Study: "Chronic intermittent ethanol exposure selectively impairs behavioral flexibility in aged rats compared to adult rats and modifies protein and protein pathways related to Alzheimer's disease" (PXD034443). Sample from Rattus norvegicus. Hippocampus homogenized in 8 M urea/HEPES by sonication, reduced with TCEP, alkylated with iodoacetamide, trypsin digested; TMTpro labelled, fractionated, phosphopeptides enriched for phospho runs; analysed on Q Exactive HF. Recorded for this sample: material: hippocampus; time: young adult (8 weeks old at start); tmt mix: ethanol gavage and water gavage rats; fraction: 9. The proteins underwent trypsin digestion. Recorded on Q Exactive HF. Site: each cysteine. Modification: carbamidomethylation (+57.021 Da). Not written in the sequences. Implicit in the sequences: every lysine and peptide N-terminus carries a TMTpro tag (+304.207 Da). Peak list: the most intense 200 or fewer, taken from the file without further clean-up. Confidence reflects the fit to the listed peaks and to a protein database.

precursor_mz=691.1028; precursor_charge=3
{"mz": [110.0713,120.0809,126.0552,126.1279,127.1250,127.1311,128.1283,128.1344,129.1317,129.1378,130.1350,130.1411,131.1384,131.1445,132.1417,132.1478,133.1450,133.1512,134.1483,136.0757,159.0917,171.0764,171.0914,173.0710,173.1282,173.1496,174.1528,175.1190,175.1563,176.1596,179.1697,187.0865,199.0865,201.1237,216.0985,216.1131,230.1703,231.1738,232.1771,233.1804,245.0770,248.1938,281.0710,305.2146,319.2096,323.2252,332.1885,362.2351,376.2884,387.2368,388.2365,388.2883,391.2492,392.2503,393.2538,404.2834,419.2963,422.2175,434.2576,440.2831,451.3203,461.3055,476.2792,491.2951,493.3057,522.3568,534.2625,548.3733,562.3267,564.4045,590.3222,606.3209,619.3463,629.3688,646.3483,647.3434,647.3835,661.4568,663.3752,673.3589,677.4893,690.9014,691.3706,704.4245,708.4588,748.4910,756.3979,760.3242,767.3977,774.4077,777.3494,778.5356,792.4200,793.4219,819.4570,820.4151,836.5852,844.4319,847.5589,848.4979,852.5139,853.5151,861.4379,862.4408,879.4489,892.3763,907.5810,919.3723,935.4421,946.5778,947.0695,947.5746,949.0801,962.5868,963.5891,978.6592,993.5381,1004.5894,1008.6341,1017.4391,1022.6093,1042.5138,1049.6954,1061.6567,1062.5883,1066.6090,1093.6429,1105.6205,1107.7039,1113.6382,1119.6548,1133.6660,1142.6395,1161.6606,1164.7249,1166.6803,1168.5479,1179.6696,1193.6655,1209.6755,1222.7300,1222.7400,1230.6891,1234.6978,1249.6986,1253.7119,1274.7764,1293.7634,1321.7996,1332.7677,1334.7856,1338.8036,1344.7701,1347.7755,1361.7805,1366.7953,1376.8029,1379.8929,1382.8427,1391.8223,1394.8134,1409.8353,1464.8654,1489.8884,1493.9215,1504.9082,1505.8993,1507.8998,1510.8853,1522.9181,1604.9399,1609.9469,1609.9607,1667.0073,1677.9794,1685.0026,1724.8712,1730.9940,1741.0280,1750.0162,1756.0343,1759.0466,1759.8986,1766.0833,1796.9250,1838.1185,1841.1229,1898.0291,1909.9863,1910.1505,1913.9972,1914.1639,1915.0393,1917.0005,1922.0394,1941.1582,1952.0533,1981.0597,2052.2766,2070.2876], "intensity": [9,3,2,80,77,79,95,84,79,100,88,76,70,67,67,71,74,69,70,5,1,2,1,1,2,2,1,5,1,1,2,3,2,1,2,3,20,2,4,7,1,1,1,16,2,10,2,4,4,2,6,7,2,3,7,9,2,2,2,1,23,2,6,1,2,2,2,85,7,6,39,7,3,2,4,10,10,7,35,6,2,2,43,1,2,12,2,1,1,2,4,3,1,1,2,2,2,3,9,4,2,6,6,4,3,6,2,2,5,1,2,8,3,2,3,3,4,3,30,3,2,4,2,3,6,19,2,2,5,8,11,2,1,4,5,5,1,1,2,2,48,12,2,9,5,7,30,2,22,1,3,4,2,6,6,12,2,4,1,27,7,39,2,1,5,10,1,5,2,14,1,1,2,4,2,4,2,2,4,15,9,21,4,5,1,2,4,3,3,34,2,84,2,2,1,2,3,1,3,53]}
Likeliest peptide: KQLADETLLK [90%]
Modified residues: only the fixed ones | Molecular formula: C75[13C]21H166N16[15N]6O26 | Calculated monoisotopic mass: 2070.2870 Da | Error: -0.2 ppm | Backbone bonds with an ion: 8 of 9 | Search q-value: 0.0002 | Order taken from the database: Q2-L3
Peaks accounted for:
126.1279,reporter ion
127.1250,reporter ion
127.1311,reporter ion
128.1283,reporter ion
128.1344,reporter ion
129.1317,reporter ion
129.1378,reporter ion
130.1350,reporter ion
130.1411,reporter ion
131.1384,reporter ion
131.1445,reporter ion
132.1417,reporter ion
132.1478,reporter ion
133.1450,reporter ion
133.1512,reporter ion
134.1483,reporter ion
305.2146,cleaved tag
451.3203,y1
564.4045,y2
647.3835,b6++
677.4893,y3
778.5356,y4
847.5589,b2-H2O
907.5810,y5
978.6592,b3
1004.5894,y6-H2O
1022.6093,y6
1049.6954,b4
1093.6429,y7
1164.7249,b5
1293.7634,b6
1334.7856,y9
1376.8029,b7-H2O
1394.8134,b7
1489.8884,b8-H2O
1507.8998,b8